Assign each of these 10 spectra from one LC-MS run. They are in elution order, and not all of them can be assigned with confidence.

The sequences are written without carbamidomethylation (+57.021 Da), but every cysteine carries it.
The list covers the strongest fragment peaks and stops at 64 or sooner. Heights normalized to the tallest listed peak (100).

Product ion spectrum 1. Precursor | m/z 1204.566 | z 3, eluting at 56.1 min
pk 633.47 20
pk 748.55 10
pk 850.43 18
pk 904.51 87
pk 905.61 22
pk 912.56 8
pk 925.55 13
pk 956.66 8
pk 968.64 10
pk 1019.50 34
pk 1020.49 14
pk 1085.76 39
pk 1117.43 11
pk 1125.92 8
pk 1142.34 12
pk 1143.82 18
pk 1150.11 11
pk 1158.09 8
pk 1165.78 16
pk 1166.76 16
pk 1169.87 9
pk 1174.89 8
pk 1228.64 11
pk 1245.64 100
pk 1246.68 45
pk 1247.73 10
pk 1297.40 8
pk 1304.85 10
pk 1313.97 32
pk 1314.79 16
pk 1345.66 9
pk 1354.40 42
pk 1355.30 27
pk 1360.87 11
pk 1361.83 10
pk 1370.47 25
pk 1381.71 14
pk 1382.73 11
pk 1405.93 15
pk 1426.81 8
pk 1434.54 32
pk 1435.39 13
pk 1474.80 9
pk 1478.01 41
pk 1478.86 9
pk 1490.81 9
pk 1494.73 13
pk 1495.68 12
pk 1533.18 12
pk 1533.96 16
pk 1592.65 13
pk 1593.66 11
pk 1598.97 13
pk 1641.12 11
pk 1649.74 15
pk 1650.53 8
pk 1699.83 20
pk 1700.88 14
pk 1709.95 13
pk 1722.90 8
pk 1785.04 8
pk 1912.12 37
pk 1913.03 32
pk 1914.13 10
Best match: SPENTQSGALSQQ[Deamidated]IRGEQPQNDPEN[Deamidated]GVDSQLSAK
ID confidence: 0.25
Competing matches: SPENTQSGALSQ[Deamidated]QIRGEQPQNDPEN[Deamidated]GVDSQLSAK - 0.20; SPENTQSGALSQQIRGEQPQNDPEN[Deamidated]GVDSQLSAK picked at isotope +1 - 0.20; SPENTQSGALSQQIRGEQ[Deamidated]PQNDPEN[Deamidated]GVDSQLSAK - 0.15; none of these - 0.20
Peak labels (first sequence): 633.47 y6+ | 748.55 y7+ | 850.43 y16++ | 904.51 y9+ | 905.61 y9+ isotope | 1019.50 y10+ | 1020.49 y10+ isotope | 1085.76 y20++ | 1142.34 y21++ | 1228.64 y12-NH3+ | 1245.64 y12+ | 1246.68 y12+ isotope | 1297.40 b24++ | 1313.97 y24++ | 1345.66 b25-H2O++ | 1354.40 b25++ | 1434.54 y27++ | 1474.80 y14+ | 1478.01 y28++ | 1533.96 b29++ | 1592.65 y30++ | 1649.74 y31++ | 1699.83 y16+ | 1700.88 y16+ isotope

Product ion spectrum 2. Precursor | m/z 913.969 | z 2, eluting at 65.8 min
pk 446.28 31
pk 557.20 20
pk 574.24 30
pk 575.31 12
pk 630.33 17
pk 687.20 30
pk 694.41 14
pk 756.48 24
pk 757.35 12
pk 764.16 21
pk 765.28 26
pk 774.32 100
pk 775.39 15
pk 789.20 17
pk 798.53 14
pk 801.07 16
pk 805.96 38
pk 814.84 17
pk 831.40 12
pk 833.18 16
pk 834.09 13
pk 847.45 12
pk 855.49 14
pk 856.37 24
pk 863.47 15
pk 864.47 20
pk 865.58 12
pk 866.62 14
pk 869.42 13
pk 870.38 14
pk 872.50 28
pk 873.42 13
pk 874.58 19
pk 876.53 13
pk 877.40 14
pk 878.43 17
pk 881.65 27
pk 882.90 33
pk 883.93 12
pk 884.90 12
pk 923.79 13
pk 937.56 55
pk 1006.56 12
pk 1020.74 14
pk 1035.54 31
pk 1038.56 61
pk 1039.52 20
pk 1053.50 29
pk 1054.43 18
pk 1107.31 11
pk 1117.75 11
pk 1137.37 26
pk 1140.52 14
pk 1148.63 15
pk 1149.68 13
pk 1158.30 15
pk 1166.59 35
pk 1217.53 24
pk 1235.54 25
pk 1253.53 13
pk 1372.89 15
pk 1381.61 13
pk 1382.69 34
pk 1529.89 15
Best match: VVVFSEQTYSIQGQNK
ID confidence: 0.99
Bond coverage: 9 of 15
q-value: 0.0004
Organism: Mesomycoplasma hyopneumoniae
Peak labels: 446.28 y4+ | 574.24 y5+ | 575.31 y5+ isotope | 756.48 y7-H2O+ or y13-H2O++ | 774.32 y7+ | 775.39 y7+ isotope | 805.96 y14-H2O++ | 864.47 y15++ | 872.50 b8-H2O+ | 937.56 y8+ | 1035.54 b9-H2O+ | 1038.56 y9+ | 1039.52 y9+ isotope | 1053.50 b9+ | 1054.43 b9+ isotope | 1140.52 b10+ | 1166.59 y10+ | 1235.54 b11-H2O+ | 1253.53 b11+ | 1381.61 b12+ | 1382.69 y12+

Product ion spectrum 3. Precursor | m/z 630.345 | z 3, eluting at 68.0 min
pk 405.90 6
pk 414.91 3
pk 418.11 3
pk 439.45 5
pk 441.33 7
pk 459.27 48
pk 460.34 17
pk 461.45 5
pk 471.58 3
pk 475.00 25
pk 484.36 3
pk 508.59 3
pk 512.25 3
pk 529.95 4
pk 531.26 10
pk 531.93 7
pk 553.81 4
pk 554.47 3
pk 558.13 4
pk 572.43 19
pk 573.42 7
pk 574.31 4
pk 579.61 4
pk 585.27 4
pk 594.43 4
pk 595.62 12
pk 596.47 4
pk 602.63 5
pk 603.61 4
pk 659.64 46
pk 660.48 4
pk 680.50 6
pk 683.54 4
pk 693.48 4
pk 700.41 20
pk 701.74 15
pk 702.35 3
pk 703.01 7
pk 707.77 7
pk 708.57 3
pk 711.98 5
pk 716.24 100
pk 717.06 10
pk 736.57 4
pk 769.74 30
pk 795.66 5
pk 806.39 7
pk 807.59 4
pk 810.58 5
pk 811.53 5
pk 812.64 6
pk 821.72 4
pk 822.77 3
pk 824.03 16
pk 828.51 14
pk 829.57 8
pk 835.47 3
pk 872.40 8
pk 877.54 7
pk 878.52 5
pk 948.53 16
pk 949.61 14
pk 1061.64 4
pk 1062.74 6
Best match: GAQVHEAIAAIQQLPNTK
ID confidence: 0.99
Bond coverage: 8 of 17
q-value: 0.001
Organism: Mesomycoplasma hyopneumoniae
Peak labels: 441.33 y4-H2O+ | 459.27 y4+ | 460.34 y4+ isotope | 475.00 b10++ | 531.26 b11++ | 572.43 y5+ | 573.42 y5+ isotope | 595.62 b12++ | 659.64 b13++ | 693.48 b7+ | 700.41 y6+ | 716.24 b14++ | 806.39 b8+ | 828.51 y7+ | 829.57 y7+ isotope | 877.54 b9+ | 878.52 b9+ isotope | 948.53 b10+ | 1061.64 b11+

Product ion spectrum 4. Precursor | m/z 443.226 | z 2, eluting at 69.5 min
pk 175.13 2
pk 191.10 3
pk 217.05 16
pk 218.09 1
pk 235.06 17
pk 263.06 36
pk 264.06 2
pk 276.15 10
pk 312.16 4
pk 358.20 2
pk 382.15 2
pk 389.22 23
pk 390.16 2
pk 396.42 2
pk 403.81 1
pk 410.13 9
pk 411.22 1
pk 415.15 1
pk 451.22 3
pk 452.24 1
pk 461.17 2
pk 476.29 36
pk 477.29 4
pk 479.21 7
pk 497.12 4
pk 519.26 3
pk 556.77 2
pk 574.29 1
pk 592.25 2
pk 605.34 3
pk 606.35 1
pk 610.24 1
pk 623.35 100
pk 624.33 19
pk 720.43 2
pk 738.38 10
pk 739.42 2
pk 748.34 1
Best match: FDFSITR
ID confidence: 0.99
Bond coverage: 6 of 6
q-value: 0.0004
Organism: Mesomycoplasma hyopneumoniae
Peak labels: 175.13 y1+ | 235.06 a2+ | 263.06 b2+ | 276.15 y2+ | 312.16 y5++ | 389.22 y3+ | 390.16 y3+ isotope | 410.13 b3+ | 411.22 b3+ isotope | 476.29 y4+ | 477.29 y4+ isotope | 479.21 b4-H2O+ | 497.12 b4+ | 592.25 b5-H2O+ | 605.34 y5-H2O+ | 610.24 b5+ | 623.35 y5+ | 624.33 y5+ isotope | 720.43 y6-H2O+ | 738.38 y6+ | 739.42 y6+ isotope

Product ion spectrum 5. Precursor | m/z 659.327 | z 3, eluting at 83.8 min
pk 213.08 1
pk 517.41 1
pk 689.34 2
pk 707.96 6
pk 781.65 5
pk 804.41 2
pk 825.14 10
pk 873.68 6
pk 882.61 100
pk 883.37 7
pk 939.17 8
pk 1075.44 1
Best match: VIDSFSFFTKN[Deamidated]GDQLEK
ID confidence: 0.95
Bond coverage: 8 of 16
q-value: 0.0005
Organism: Mesomycoplasma hyopneumoniae
Peak labels: 213.08 b2+ | 517.41 y4+ | 689.34 y6+ | 707.96 y12++ | 781.65 y13++ | 804.41 y7+ | 825.14 y14++ | 873.68 y15-H2O++ | 882.61 y15++ | 939.17 y16++

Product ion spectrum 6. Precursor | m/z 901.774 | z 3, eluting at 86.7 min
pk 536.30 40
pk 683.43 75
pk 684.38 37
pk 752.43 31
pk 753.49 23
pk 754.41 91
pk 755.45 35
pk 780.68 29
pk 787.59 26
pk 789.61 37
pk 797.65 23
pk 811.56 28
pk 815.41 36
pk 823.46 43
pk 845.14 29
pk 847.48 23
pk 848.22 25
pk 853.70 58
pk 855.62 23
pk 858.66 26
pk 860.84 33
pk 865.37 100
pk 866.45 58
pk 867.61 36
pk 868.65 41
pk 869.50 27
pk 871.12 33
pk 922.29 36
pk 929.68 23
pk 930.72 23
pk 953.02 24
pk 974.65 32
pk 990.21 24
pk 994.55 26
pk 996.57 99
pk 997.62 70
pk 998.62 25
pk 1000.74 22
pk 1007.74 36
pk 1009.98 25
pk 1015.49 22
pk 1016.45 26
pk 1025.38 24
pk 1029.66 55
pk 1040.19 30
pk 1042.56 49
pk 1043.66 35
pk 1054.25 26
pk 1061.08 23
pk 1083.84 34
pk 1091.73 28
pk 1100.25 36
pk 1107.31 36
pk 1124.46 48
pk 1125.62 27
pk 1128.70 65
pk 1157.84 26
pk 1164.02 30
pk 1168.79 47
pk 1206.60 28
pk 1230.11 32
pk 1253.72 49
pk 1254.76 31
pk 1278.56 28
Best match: LKDEESLNLDYQEQIEAFNFQK picked at isotope +2
ID confidence: 0.98
Bond coverage: 10 of 21
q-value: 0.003
Organism: Mesomycoplasma hyopneumoniae
Peak labels: 536.30 y4+ | 683.43 y5+ | 684.38 y5+ isotope | 754.41 y6+ | 755.45 y6+ isotope | 789.61 b13++ | 815.41 b7+ | 853.70 b14++ | 974.65 b16++ | 996.57 y8+ | 997.62 y8+ isotope | 1000.74 y16++ | 1009.98 b17++ | 1042.56 b9+ | 1043.66 b9+ isotope | 1083.84 b18++ | 1124.46 y9+ | 1125.62 y9+ isotope | 1253.72 y10+ | 1254.76 y10+ isotope | 1278.56 b21++

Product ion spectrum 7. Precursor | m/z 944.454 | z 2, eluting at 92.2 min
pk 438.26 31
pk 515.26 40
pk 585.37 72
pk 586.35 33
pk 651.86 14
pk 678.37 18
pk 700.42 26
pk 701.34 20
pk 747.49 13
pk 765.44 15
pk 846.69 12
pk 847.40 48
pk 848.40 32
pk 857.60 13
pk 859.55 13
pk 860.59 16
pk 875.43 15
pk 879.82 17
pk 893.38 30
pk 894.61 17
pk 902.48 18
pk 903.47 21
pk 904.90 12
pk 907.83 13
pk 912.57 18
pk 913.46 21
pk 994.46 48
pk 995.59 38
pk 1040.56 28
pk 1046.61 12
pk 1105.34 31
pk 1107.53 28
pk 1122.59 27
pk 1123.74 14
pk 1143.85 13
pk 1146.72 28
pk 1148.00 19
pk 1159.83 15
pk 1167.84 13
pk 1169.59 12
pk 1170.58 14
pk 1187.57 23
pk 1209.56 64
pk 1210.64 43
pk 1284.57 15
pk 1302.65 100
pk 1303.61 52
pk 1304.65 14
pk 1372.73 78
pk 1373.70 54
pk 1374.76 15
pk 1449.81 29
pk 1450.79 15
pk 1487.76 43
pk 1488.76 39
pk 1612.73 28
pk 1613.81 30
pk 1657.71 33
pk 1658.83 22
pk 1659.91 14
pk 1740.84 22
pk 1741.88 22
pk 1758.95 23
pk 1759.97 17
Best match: KTGIDYSQFFDFYQK picked at isotope +1
ID confidence: 0.99
Bond coverage: 13 of 14
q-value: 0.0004
Organism: Mesomycoplasma hyopneumoniae
Peak labels: 438.26 y3+ | 515.26 b5+ | 585.37 y4+ | 586.35 y4+ isotope | 651.86 b11++ | 678.37 b6+ | 700.42 y5+ | 765.44 b7+ | 847.40 y6+ | 848.40 y6+ isotope | 875.43 b8-H2O+ | 893.38 b8+ | 994.46 y7+ | 995.59 y7+ isotope | 1040.56 b9+ | 1122.59 y8+ | 1123.74 y8+ isotope | 1169.59 b10-H2O+ | 1170.58 b10-NH3+ | 1187.57 b10+ | 1209.56 y9+ | 1210.64 y9+ isotope | 1284.57 b11-H2O+ | 1302.65 b11+ | 1303.61 b11+ isotope | 1372.73 y10+ | 1373.70 y10+ isotope | 1449.81 b12+ | 1450.79 b12+ isotope | 1487.76 y11+ | 1488.76 y11+ isotope | 1612.73 b13+ | 1613.81 b13+ isotope | 1657.71 y13+ | 1658.83 y13+ isotope | 1740.84 b14+ | 1741.88 b14+ isotope | 1758.95 y14+ | 1759.97 y14+ isotope

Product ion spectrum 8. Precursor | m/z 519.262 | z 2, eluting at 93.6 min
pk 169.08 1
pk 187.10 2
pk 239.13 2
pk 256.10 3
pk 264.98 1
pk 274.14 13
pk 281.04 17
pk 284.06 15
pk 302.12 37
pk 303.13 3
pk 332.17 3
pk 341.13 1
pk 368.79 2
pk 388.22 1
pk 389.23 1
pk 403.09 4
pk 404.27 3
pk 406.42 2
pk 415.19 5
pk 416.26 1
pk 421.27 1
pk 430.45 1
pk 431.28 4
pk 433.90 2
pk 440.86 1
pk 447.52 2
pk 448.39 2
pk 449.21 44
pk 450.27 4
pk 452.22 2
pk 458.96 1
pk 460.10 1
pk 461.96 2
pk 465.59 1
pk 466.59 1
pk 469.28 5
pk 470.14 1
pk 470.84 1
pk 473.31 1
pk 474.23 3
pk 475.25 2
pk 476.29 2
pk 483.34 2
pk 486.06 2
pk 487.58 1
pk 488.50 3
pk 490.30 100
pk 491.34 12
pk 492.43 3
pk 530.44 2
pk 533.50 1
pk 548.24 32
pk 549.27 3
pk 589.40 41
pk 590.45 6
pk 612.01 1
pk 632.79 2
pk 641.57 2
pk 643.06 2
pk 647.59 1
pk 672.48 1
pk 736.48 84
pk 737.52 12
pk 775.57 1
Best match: DWFVPAFR
ID confidence: 0.98
Bond coverage: 3 of 7
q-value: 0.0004
Organism: Mesomycoplasma hyopneumoniae
Peak labels: 274.14 a2+ | 284.06 b2-H2O+ | 302.12 b2+ | 431.28 b3-H2O+ | 449.21 b3+ | 450.27 b3+ isotope | 490.30 y4+ | 491.34 y4+ isotope | 548.24 b4+ | 549.27 b4+ isotope | 589.40 y5+ | 590.45 y5+ isotope | 736.48 y6+ | 737.52 y6+ isotope

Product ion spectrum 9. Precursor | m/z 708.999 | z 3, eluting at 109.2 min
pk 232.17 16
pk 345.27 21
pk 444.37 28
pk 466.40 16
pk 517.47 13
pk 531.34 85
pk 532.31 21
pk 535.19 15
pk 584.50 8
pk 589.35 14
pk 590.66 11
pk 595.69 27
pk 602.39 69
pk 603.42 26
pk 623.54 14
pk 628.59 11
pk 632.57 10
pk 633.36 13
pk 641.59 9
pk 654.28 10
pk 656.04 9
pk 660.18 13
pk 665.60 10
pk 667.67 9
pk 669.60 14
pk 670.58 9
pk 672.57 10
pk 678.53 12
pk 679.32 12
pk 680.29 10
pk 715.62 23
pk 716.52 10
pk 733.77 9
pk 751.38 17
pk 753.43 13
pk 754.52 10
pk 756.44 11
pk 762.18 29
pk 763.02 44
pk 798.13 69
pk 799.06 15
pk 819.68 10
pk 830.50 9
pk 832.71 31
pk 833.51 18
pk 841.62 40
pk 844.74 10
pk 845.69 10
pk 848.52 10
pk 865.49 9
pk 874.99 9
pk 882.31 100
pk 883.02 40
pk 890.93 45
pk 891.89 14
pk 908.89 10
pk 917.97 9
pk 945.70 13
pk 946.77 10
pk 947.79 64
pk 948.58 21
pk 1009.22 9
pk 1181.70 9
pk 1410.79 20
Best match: YQN[Deamidated]QDTNWETELASVLGR
ID confidence: 0.50
Competing matches: YQ[Deamidated]NQDTNWETELASVLGR - 0.25; YQNQ[Deamidated]DTNWETELASVLGR - 0.15
Organism: Mesomycoplasma hyopneumoniae
Peak labels (first sequence): 232.17 y2+ | 345.27 y3+ | 444.37 y4+ | 531.34 y5+ | 532.31 y5+ isotope | 535.19 b4+ | 590.66 b9++ | 602.39 y6+ | 603.42 y6+ isotope | 641.59 b10++ | 715.62 y7+ | 716.52 y7+ isotope | 751.38 b6+ | 753.43 b12-H2O++ | 798.13 b13++ | 832.71 b14-H2O++ | 841.62 b14++ | 865.49 b7+ | 890.93 b15++ | 945.70 y9+ | 946.77 y9+ isotope | 947.79 b16++

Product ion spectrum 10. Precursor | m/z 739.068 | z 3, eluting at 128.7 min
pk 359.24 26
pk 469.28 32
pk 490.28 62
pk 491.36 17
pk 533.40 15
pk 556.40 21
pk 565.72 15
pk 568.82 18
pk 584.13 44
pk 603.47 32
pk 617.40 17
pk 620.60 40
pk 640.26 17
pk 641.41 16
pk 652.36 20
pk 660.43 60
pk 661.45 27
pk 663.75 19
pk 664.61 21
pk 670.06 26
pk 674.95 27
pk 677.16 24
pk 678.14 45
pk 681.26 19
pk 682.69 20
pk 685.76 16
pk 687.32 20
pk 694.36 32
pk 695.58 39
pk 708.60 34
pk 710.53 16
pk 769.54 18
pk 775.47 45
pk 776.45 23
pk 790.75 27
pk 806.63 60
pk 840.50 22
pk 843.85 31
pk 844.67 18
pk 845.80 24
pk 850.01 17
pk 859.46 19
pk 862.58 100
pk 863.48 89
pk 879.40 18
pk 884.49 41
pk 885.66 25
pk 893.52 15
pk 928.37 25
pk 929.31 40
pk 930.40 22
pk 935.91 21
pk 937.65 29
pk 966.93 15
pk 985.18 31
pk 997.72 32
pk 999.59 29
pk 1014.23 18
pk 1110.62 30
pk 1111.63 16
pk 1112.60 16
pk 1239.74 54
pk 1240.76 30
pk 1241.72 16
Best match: LGLENIDEIIELSDGIMIAR picked at isotope +1
ID confidence: 0.95
Bond coverage: 11 of 19
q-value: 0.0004
Organism: Mesomycoplasma hyopneumoniae
Peak labels: 359.24 y3+ | 490.28 y4+ | 491.36 y4+ isotope | 603.47 y5+ | 620.60 b11++ | 660.43 y6+ | 661.45 y6+ isotope | 677.16 b12++ | 775.47 y7+ | 776.45 y7+ isotope | 806.63 b15++ | 862.58 y8+ | 884.49 b8+ | 885.66 b8+ isotope | 985.18 b18++ | 997.72 b9+ | 1110.62 b10+ | 1111.63 b10+ isotope | 1239.74 b11+ | 1240.76 b11+ isotope

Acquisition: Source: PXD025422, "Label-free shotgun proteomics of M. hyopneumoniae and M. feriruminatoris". Species listed for the study: Mesomycoplasma hyopneumoniae 232 and Mycoplasma feriruminatoris. Washed cell pellets lysed in urea or SDS (FASP) buffer, reduced, alkylated, digested with Lys-C then trypsin, C18 desalted; nanoLC C18 120 min gradient on LTQ-Orbitrap Velos Pro, positive DDA top-20 CID. Sample conditions: strain: 232; material: cells; medium: Hayflick medium without glucose with 0.5% sodium pyruvate; time: 48 h growth. Proteins were digested with trypsin. Which instrument and fragmentation? LTQ Orbitrap Velos and CID. Fragment tolerance: 0.5 m/z.